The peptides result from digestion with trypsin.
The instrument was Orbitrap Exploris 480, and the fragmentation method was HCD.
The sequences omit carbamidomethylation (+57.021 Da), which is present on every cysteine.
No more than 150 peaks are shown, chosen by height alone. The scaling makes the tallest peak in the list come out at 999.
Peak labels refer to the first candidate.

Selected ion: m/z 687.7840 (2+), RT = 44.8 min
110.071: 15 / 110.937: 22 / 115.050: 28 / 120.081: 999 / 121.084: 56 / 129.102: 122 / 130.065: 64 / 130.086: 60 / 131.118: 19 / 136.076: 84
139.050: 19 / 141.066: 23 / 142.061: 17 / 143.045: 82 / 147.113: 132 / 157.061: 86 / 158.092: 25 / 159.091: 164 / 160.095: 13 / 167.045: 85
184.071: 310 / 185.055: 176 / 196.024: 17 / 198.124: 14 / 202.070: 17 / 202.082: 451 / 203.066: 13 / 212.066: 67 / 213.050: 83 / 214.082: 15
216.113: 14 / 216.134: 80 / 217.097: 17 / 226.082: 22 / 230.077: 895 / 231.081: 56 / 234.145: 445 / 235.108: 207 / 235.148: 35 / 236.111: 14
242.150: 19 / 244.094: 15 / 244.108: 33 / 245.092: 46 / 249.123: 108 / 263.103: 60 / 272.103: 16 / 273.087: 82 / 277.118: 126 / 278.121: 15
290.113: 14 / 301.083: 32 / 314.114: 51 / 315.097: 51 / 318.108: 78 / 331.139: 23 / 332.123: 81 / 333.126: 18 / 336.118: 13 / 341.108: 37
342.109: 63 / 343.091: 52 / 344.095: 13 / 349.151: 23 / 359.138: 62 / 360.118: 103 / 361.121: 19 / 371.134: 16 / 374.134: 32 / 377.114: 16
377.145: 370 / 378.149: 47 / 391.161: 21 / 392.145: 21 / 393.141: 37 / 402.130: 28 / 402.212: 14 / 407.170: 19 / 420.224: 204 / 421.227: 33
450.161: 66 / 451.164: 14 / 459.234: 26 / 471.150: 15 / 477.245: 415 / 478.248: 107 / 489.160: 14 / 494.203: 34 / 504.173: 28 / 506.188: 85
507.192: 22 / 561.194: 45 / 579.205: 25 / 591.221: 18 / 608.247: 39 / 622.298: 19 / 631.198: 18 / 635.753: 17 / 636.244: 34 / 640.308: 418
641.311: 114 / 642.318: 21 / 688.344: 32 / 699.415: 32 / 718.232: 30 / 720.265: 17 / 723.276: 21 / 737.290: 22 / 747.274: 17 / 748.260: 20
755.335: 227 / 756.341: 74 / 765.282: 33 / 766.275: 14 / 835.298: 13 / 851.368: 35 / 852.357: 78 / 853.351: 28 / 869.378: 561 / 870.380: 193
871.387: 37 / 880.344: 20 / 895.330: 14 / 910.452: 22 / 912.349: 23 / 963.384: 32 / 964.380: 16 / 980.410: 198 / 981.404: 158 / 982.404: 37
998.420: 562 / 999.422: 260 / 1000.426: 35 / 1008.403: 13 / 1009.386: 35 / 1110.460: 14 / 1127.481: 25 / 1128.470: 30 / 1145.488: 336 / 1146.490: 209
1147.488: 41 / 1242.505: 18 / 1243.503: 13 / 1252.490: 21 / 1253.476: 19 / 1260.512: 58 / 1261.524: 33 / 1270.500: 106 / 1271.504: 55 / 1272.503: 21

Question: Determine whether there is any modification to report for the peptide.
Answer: The answer is no.

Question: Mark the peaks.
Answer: 147.113 = y1, 234.145 = y2, 420.224 = y3, 477.245 = y4, 640.308 = y5, 755.335 = y6, 869.378 = y7, 998.420 = y8, 1145.488 = y9, 1260.512 = y10, 230.077 = b2, 377.145 = b3, 506.188 = b4, 129.102 = y1-18, 130.086 = y1-17, 216.134 = y2-18, 402.212 = y3-18, 459.234 = y4-18, 622.298 = y5-18, 851.368 = y7-18, 852.357 = y7-17, 980.410 = y8-18, 1127.481 = y9-18, 1128.470 = y9-17, 1242.505 = y10-18, 212.066 = b2-18, 213.050 = b2-17, 359.138 = b3-18, 360.118 = b3-17, 489.160 = b4-17, 718.232 = b6-17, 202.082 = a2, 349.151 = a3, 216.113 = internal GW-28, 226.082 = internal EN-18, 235.108 = internal DF-28, 244.094 = internal EN, 244.108 = internal GW, 249.123 = internal FE-28, 263.103 = internal DF, 277.118 = internal FE, 331.139 = internal GWS, 336.118 = internal DYG, 374.134 = internal DFE-18, 391.161 = internal FEN, 392.145 = internal DFE, 393.141 = internal NDY, 407.170 = internal YGW, 450.161 = internal NDYG, 494.203 = internal YGWS, 120.081 = Imm-F, 136.076 = Imm-Y, 159.091 = Imm-W, 121.084 = Imm-F isotope, 160.095 = Imm-W isotope, 231.081 = b2 isotope, 235.148 = y2 isotope, 236.111 = internal DF-28 isotope, 278.121 = internal FE isotope, 361.121 = b3-17 isotope, 378.149 = b3 isotope, 421.227 = y3 isotope, 451.164 = internal NDYG isotope, 478.248 = y4 isotope, 507.192 = b4 isotope, 641.311 = y5 isotope, 642.318 = y5 2nd isotope, 756.341 = y6 isotope, 870.380 = y7 isotope, 871.387 = y7 2nd isotope, 981.404 = y8-18 isotope, 982.404 = y8-18 2nd isotope, 999.422 = y8 isotope, 1000.426 = y8 2nd isotope, 1146.490 = y9 isotope, 1147.488 = y9 2nd isotope, 1243.503 = y10-18 isotope, 1261.524 = y10 isotope

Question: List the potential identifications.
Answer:
1. NDFENDYGWSK (almost certain, 99%)

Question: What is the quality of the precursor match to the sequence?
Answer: The calculated m/z is 687.7835, so the error is +0.8 ppm.

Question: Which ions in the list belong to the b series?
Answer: b2, b3 and b4.

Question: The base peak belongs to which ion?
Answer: Identity of m/z 120.081: Imm-F - the immonium ion of phenylalanine.